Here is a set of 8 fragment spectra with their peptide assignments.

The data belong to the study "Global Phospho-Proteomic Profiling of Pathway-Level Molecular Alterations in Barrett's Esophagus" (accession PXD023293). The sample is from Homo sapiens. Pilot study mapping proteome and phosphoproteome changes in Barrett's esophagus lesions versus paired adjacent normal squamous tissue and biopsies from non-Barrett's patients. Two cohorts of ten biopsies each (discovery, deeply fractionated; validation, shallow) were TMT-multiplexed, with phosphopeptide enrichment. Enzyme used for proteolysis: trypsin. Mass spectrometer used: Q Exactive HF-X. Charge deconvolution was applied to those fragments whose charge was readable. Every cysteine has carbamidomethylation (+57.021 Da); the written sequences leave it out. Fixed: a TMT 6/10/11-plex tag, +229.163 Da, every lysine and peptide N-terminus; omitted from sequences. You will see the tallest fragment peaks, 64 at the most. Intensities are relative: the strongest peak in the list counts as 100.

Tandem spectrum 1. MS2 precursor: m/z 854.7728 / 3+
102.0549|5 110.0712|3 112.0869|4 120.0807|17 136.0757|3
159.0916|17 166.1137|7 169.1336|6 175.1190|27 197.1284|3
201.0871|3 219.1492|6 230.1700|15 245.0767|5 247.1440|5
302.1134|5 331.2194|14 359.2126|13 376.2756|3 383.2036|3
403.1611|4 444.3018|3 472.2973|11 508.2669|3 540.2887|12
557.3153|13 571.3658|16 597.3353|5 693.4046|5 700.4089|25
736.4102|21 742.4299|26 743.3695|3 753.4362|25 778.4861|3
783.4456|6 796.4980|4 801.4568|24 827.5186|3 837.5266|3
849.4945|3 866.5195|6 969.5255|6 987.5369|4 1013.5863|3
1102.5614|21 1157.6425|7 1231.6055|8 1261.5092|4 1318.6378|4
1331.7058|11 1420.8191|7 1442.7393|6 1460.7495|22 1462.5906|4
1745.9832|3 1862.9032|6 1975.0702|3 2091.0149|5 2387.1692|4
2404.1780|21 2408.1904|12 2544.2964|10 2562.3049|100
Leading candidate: EIVETWDESSGSFLPVPERR (prob. 0.99)
Neutral mass: 2561.297 Da
Ions assigned: imm E = 102.0549 | imm R-NH3 = 112.0869 | imm F = 120.0807 | imm W = 159.0916 | y2²⁺ = 166.1137 | PV-CO internal = 169.1336 | y1 = 175.1190 | PV internal = 197.1284 | cleaved tag = 230.1700 | DE internal = 245.0767 | WD internal = 302.1134 | y2 = 331.2194 | b1 = 359.2126 | PER internal = 383.2036 | TWD internal = 403.1611 | a2 = 444.3018 | b2 = 472.2973 | y4-NH3 = 540.2887 | y4 = 557.3153 | b3 = 571.3658 | b4 = 700.4089 | y6-NH3 = 736.4102 | y6 = 753.4362 | b5-H2O = 783.4456 | b5 = 801.4568 | y7-NH3 = 849.4945 | y7 = 866.5195 | b6-H2O = 969.5255 | b6 = 987.5369 | y8 = 1013.5863 | b7 = 1102.5614 | y10 = 1157.6425 | b8 = 1231.6055 | b9 = 1318.6378 | y12 = 1331.7058 | y13-H2O = 1442.7393 | y13 = 1460.7495 | y16 = 1862.9032 | y18 = 2091.0149 | precursor = 2562.3049

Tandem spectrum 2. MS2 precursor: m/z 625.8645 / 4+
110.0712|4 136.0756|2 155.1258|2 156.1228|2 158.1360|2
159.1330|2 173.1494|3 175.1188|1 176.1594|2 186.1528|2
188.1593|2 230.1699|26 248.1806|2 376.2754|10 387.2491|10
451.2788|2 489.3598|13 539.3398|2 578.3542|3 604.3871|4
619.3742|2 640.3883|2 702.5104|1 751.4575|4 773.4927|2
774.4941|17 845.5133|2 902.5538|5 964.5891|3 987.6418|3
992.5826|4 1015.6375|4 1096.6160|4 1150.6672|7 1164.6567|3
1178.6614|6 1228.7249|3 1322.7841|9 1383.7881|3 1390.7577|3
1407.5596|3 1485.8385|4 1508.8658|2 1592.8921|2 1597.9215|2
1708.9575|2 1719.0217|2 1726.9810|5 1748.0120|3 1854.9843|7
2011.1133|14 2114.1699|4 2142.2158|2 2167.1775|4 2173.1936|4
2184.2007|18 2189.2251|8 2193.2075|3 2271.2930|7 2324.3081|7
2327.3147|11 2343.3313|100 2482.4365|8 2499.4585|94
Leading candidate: EEKFWPNKNTYK (prob. 0.90)
Neutral mass: 2499.429 Da
Ions assigned: imm Y = 136.0756 | cleaved tag = 230.1699 | y1 = 376.2754 | y2 = 539.3398 | y3 = 640.3883 | b3 = 845.5133 | a4 = 964.5891 | b4 = 992.5826 | a5 = 1150.6672 | b5 = 1178.6614 | y7 = 1322.7841 | y8 = 1508.8658 | y11 = 2142.2158

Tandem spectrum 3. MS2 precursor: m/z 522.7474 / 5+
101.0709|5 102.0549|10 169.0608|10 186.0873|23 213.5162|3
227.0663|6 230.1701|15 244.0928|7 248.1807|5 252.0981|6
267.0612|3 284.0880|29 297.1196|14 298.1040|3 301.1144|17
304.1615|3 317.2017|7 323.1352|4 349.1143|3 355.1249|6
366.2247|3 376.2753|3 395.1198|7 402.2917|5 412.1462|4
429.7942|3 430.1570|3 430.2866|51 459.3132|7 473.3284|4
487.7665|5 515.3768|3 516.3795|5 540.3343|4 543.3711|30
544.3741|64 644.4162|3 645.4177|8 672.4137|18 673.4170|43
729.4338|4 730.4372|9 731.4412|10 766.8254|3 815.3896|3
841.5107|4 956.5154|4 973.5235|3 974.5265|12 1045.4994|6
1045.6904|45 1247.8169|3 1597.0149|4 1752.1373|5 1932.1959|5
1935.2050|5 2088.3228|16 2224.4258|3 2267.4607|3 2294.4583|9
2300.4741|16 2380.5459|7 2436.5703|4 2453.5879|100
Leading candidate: LSAKPPAKVEAKPK (prob. 0.90)
Neutral mass: 2608.701 Da
Ions assigned: imm E = 102.0549 | cleaved tag = 230.1701 | y1 = 376.2753 | a2 = 402.2917 | b4²⁺ = 429.7942 | b2 = 430.2866 | y2 = 473.3284 | y10 = 1752.1373 | y13 = 2267.4607

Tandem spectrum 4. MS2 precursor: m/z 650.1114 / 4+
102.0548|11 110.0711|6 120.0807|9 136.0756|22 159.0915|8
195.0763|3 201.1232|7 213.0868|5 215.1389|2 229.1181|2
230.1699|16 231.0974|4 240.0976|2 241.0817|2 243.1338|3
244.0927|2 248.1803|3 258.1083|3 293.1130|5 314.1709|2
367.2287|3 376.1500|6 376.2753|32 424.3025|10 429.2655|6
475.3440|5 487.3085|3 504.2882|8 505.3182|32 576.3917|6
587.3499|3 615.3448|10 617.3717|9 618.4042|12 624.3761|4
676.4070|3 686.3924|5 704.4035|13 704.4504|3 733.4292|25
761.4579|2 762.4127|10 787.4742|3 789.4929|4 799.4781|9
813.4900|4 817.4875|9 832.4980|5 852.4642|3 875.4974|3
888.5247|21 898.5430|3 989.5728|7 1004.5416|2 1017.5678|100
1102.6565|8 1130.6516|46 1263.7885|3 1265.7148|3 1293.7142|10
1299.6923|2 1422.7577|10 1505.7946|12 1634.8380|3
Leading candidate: HHISIAEIYETELVDIEK (prob. 0.99)
Neutral mass: 2596.416 Da
Ions assigned: imm E = 102.0548 | imm H = 110.0711 | imm Y = 136.0756 | IS internal = 201.1232 | ET-H2O internal = 213.0868 | EI-CO internal = 215.1389 | DI internal = 229.1181 | cleaved tag = 230.1699 | ET internal = 231.0974 | EI internal = 243.1338 | YE internal = 293.1130 | IAE internal = 314.1709 | b1 = 367.2287 | y1 = 376.2753 | y2-H2O = 487.3085 | b2 = 504.2882 | y2 = 505.3182 | b3 = 617.3717 | y3 = 618.4042 | a4 = 676.4070 | b4-H2O = 686.3924 | b4 = 704.4035 | y4 = 733.4292 | b11²⁺ = 762.4127 | a5 = 789.4929 | b5-H2O = 799.4781 | b5 = 817.4875 | y5 = 832.4980 | b6 = 888.5247 | a7 = 989.5728 | b7 = 1017.5678 | a8 = 1102.6565 | b8 = 1130.6516 | a9 = 1265.7148 | b9 = 1293.7142 | b10 = 1422.7577 | b11-H2O = 1505.7946 | b12-H2O = 1634.8380

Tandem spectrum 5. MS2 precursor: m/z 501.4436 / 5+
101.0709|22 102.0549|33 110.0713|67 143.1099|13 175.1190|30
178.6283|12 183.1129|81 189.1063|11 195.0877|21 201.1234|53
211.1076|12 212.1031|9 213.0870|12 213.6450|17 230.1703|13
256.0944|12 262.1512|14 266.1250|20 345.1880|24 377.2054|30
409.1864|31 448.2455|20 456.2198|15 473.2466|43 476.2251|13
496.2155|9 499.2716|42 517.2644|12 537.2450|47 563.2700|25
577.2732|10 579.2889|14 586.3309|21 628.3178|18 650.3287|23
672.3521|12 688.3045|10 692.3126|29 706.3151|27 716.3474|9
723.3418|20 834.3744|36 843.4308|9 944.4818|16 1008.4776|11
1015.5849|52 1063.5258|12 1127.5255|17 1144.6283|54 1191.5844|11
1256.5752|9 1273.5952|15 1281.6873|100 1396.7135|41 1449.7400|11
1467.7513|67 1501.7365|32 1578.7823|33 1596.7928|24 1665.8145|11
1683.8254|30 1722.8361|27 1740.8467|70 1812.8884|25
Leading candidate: M[Oxidation]ADEAGSEADHEGTHSTKR (prob. 0.99)
Neutral mass: 2502.182 Da
Ions assigned: imm E = 102.0549 | imm H = 110.0713 | y1 = 175.1190 | cleaved tag = 230.1703 | b1 = 377.2054 | b2 = 448.2455 | b3-CH4SO = 499.2716 | b3 = 563.2700 | b4-CH4SO = 628.3178 | b4 = 692.3126 | y7 = 1015.5849 | y8 = 1144.6283 | y9 = 1281.6873 | y10 = 1396.7135 | y11-H2O = 1449.7400 | y11 = 1467.7513 | y12-H2O = 1578.7823 | y12 = 1596.7928 | y13-H2O = 1665.8145 | y13 = 1683.8254 | y14-H2O = 1722.8361 | y14 = 1740.8467

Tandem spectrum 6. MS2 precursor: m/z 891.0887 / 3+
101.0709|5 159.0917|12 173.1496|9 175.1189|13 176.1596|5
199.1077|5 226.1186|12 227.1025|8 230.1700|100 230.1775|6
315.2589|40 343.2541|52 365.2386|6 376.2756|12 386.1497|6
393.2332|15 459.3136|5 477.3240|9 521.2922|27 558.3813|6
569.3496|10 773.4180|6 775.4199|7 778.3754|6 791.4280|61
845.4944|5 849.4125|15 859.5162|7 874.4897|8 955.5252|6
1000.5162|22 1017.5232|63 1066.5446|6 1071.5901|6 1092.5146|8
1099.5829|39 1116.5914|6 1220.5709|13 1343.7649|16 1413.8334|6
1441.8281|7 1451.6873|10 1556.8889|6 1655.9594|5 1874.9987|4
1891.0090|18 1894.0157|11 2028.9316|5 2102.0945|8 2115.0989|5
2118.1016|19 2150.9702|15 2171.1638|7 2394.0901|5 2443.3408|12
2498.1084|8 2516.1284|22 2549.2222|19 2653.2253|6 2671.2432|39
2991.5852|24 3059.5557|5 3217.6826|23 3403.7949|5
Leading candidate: YQPCAWGQPQCPQSIM[Oxidation]YRR (prob. 0.90)
Neutral mass: 2670.244 Da
Ions assigned: imm Q = 101.0709 | imm W = 159.0917 | y1 = 175.1189 | cleaved tag = 230.1700 | a1 = 365.2386 | b1 = 393.2332 | b2 = 521.2922 | b4 = 778.3754 | b5 = 849.4125 | y8 = 1066.5446 | b7 = 1092.5146 | b8 = 1220.5709 | y11 = 1451.6873 | y17 = 2150.9702 | precursor = 2671.2432

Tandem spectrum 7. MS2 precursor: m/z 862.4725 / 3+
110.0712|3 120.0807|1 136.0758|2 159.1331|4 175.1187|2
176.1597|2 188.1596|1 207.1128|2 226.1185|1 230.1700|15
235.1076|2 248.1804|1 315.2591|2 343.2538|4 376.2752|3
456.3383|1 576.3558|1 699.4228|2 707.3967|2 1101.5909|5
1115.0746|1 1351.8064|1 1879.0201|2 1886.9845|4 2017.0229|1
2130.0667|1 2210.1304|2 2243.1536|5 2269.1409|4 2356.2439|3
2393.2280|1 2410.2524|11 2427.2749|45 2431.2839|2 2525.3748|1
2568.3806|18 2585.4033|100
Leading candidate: ILNEMRDQYEKMAEK (prob. 0.90)
Neutral mass: 2584.396 Da
Ions assigned: imm Y = 136.0758 | cleaved tag = 230.1700 | a1 = 315.2591 | b1 = 343.2538 | y1 = 376.2752 | b2 = 456.3383 | y3 = 576.3558 | b4 = 699.4228 | y4 = 707.3967 | b7 = 1101.5909 | b11 = 1879.0201 | y11 = 1886.9845 | y13 = 2130.0667 | b14 = 2210.1304 | y14 = 2243.1536 | precursor = 2585.4033

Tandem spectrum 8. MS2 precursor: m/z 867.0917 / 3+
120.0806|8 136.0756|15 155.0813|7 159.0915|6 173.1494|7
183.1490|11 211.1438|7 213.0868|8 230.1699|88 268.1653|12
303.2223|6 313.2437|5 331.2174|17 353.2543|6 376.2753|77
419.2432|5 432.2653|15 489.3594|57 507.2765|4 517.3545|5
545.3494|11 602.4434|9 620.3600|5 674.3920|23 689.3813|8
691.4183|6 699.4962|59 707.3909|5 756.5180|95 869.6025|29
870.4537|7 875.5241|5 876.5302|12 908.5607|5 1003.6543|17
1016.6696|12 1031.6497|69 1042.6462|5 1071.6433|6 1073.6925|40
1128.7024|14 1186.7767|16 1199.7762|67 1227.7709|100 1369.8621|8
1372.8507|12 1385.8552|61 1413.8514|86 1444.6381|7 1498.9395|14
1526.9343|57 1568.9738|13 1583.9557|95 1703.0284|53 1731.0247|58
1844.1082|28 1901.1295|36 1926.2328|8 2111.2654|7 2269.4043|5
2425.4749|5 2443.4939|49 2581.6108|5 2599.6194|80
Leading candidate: NYLSYLTAPDYSAFETDIMR (prob. 0.90)
Neutral mass: 2598.253 Da
Ions assigned: imm F = 120.0806 | imm Y = 136.0756 | cleaved tag = 230.1699 | y3 = 419.2432 | b2 = 507.2765 | b3 = 620.3600 | b4-H2O = 689.3813 | b4 = 707.3909 | b5 = 870.4537 | y12 = 1444.6381